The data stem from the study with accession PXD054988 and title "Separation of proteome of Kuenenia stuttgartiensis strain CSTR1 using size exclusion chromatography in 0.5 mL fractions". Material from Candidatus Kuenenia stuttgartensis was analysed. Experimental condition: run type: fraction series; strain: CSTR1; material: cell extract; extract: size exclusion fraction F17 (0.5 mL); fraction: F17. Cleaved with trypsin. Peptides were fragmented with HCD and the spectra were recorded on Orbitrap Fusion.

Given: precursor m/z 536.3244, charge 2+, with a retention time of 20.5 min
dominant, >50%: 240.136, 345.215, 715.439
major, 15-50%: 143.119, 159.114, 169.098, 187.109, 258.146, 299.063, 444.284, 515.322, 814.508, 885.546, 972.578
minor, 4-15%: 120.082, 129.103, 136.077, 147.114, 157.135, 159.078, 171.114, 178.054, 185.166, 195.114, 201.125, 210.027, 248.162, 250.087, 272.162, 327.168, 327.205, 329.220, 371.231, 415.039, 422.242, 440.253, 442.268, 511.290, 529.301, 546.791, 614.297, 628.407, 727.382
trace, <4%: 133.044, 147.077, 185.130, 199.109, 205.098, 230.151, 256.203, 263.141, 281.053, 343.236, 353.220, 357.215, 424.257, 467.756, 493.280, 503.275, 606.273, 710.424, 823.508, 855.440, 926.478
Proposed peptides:
1) VSAVSIAVPTK (0.99)
Modifications: none
Formula: C48H86N12O15
Explained intensity: 75%
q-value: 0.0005
Organism: Kuenenia stuttgartiensis
Neutral mass: 1070.634 Da
What each peak is: 147.114 y1 | 248.162 y2 | 345.215 y3 | 444.284 y4 | 515.322 y5 | 628.407 y6 | 715.439 y7 | 814.508 y8 | 885.546 y9 | 972.578 y10 | 187.109 b2 | 258.146 b3 | 357.215 b4 | 129.103 y1-H2O | 327.205 y3-H2O | 169.098 b2-H2O | 240.136 b3-H2O | 159.114 a2 | 230.151 a3 | 329.220 a4 | 143.119 int(AV-CO) | 157.135 int(IA-CO) | 159.078 int(SA) | 171.114 int(AV) | 185.130 int(IA) | 199.109 int(PT) | 201.125 int(SI) | 272.162 int(SIA) | 371.231 int(AVSI)